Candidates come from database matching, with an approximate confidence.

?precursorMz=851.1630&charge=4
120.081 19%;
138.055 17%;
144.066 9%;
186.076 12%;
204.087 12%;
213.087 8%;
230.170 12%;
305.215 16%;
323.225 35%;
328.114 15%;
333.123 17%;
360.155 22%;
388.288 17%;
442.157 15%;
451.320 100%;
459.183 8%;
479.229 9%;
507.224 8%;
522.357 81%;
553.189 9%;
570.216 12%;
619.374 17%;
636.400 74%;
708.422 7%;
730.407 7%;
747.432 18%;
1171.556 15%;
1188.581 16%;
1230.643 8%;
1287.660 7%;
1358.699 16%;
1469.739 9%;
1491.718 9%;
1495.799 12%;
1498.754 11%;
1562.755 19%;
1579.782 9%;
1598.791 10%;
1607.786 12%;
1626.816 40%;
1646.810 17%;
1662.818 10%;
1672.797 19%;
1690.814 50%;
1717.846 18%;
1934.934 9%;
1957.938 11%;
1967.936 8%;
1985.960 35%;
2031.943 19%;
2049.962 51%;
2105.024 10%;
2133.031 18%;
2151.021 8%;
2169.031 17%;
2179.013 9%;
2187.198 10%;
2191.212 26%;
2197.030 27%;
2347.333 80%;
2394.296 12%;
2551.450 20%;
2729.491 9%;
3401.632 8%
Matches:
1. (tmtpro)-M(ox)GQAGSTISNSHAQPFDFPDDNQNAK(tmtpro) (0.90)
Mods: a TMTpro tag on the N-terminus, oxidation on M1 and a TMTpro tag on K26
Chemical formula: C132[13C]14H223N37[15N]4O50S
Error: -0.3 ppm
Intensity explained: 61%
Bond coverage: 9 of 25
Source protein: Gap junction alpha-1 protein (Gja1, P08050)
Neutral mass: 3400.623 Da
Fragment matches:
120.081 19% immonium F;
138.055 17% unassigned;
144.066 9% unassigned;
186.076 12% unassigned;
204.087 12% unassigned;
213.087 8% int(PD);
230.170 12% unassigned;
305.215 16% tag ion;
323.225 35% unassigned;
328.114 15% int(PDD);
333.123 17% unassigned;
360.155 22% int(PFD);
388.288 17% unassigned;
442.157 15% int(PDDN);
451.320 100% y(1);
459.183 8% unassigned;
479.229 9% unassigned;
507.224 8% int(PFDF);
522.357 81% y(2);
553.189 9% unassigned;
570.216 12% int(PDDNQ);
619.374 17% y(3)-NH3;
636.400 74% y(3);
708.422 7% unassigned;
730.407 7% unassigned;
747.432 18% y(4)-NH3;
1171.556 15% unassigned;
1188.581 16% y(8)-NH3;
1230.643 8% unassigned;
1287.660 7% unassigned;
1358.699 16% unassigned;
1469.739 9% unassigned;
1491.718 9% b(12);
1495.799 12% unassigned;
1498.754 11% b(13)-CH4SO;
1562.755 19% b(13);
1579.782 9% unassigned;
1598.791 10% unassigned;
1607.786 12% unassigned;
1626.816 40% b(14)-CH4SO;
1646.810 17% unassigned;
1662.818 10% a(14);
1672.797 19% b(14)-H2O;
1690.814 50% b(14);
1717.846 18% unassigned;
1934.934 9% b(16);
1957.938 11% unassigned;
1967.936 8% unassigned;
1985.960 35% b(17)-CH4SO;
2031.943 19% b(17)-H2O;
2049.962 51% b(17);
2105.024 10% unassigned;
2133.031 18% b(18)-CH4SO;
2151.021 8% unassigned;
2169.031 17% a(18);
2179.013 9% b(18)-H2O;
2187.198 10% unassigned;
2191.212 26% unassigned;
2197.030 27% b(18);
2347.333 80% unassigned;
2394.296 12% unassigned;
2551.450 20% unassigned;
2729.491 9% unassigned;
3401.632 8% precursor

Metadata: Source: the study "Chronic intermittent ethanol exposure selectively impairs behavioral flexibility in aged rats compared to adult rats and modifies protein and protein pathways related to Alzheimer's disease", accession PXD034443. The biological material was derived from Rattus norvegicus. Cleavage enzyme: trypsin. The instrument was Q Exactive HF.